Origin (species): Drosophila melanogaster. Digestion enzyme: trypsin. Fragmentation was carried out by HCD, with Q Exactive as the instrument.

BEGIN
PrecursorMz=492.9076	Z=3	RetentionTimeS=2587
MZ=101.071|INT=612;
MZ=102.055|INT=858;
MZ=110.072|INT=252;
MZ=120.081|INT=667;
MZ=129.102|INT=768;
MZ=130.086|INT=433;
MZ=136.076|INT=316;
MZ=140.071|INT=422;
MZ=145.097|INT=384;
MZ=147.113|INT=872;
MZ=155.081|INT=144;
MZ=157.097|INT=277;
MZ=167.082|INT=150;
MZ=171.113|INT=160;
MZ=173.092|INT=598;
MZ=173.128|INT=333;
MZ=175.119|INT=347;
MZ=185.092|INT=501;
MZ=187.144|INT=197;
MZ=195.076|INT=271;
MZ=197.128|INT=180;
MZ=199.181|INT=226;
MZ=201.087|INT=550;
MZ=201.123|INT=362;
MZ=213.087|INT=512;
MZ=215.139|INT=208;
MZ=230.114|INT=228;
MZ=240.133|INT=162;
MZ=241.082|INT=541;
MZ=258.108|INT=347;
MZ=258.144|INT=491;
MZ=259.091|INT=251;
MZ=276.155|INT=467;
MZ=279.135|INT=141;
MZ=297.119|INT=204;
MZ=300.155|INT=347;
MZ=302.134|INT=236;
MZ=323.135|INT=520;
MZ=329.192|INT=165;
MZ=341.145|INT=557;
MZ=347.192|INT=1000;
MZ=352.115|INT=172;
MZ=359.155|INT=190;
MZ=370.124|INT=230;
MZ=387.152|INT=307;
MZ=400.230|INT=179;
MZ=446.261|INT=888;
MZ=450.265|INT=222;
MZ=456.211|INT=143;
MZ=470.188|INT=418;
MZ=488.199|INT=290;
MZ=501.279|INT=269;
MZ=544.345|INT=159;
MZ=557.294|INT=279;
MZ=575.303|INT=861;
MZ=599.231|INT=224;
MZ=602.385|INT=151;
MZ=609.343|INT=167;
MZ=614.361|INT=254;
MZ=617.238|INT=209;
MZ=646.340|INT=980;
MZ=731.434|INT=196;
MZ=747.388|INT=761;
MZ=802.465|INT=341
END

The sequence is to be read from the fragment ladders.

The precursor at m/z 492.9076, charge 3+, has a neutral mass of 1475.701 Da.

From a start of water plus a proton (19.018), the y ions read from the C-terminal end:
y1 147.113: +128.095 = K
y2 276.155: +129.042 = E
y3 347.192: +71.037 = A
y4 446.261: +99.069 = V
y5 575.303: +129.042 = E
y6 646.340: +71.037 = A
y7 747.388: +101.048 = T
From the final y ion to the whole peptide (MH+): 729.32 = an unread stretch

b ladder, read from the N-terminal end, beginning with a proton (1.007):
b? 359.155: +358.148 = an unread stretch
b? 488.199: +129.044 = E
b? 617.238: +129.039 = E

Between the cleavages of b 617.238 and y 747.388, by the precursor mass: 113.09 = L/I

So far the sequence reads [gap 358.148]EELTAEVAEK, with masses in place of the unread parts. L = Leu or Ile.

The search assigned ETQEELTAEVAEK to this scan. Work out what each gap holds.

Gap 358.148 -> ETQ (358.149)
The whole peptide comes to 1475.699 Da, against 1475.701 measured.

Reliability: 0.99
Ion assignments: 147.113: y1, 276.155: y2, 347.192: y3, 446.261: y4, 575.303: y5, 646.340: y6, 747.388: y7, 359.155: b3, 488.199: b4, 617.238: b5, 129.102: y1-H2O, 130.086: y1-NH3, 258.144: y2-H2O, 557.294: y5-H2O, 213.087: b2-H2O, 341.145: b3-H2O, 470.188: b4-H2O, 599.231: b5-H2O, 102.055: a1, 145.097: internal TA-CO, 155.081: internal TA-H2O, 171.113: internal VA, 173.092: internal TA, 187.144: internal LT-CO, 197.128: internal LT-H2O, 201.087: internal AE, 215.139: internal LT, 230.114: internal TQ, 241.082: internal EE-H2O, 258.108: internal QE, 259.091: internal EE, 300.155: internal AEV, 302.134: internal TAE, 387.152: internal QEE, 101.071: immonium Q